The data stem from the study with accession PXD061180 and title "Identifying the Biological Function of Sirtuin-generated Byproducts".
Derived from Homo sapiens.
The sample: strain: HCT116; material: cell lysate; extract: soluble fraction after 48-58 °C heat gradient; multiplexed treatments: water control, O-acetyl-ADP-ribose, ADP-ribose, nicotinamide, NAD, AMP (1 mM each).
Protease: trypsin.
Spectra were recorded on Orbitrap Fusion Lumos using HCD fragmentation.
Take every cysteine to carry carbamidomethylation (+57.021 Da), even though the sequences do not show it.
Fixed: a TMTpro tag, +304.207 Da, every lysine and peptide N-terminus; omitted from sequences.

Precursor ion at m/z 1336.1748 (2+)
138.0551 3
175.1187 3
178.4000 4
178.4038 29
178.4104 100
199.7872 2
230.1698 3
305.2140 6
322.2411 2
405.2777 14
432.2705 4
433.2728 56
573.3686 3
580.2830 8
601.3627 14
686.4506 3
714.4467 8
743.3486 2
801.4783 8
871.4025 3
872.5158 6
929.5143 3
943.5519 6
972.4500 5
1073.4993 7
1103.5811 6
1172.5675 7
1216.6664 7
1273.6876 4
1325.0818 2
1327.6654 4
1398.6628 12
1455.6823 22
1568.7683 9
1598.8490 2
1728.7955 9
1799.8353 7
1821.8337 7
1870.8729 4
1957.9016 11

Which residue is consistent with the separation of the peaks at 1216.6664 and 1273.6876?
The match is glycine (G): gap 57.0212, residue mass 57.0215.

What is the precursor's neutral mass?
(m/z − 1.00728) × 2 = 2670.335 Da.

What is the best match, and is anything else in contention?
#1 QPALSAACLGPEVTTQYGGQYR, 0.99

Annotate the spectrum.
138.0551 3 ?
175.1187 3 y1
178.4000 4 ?
178.4038 29 ?
178.4104 100 ?
199.7872 2 ?
230.1698 3 ?
305.2140 6 whole tag
322.2411 2 ?
405.2777 14 a1
432.2705 4 ?
433.2728 56 b1
573.3686 3 a3
580.2830 8 y5
601.3627 14 b3
686.4506 3 a4
714.4467 8 b4
743.3486 2 y6
801.4783 8 b5
871.4025 3 y7
872.5158 6 b6
929.5143 3 ?
943.5519 6 b7
972.4500 5 y8
1073.4993 7 y9
1103.5811 6 b8
1172.5675 7 y10
1216.6664 7 b9
1273.6876 4 b10
1325.0818 2 ?
1327.6654 4 parent-NH3²⁺
1398.6628 12 y12
1455.6823 22 y13
1568.7683 9 y14
1598.8490 2 b13
1728.7955 9 y15
1799.8353 7 y16
1821.8337 7 ?
1870.8729 4 y17
1957.9016 11 y18

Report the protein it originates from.
Acylamino-acid-releasing enzyme (APEH, P13798), residues 23 to 44.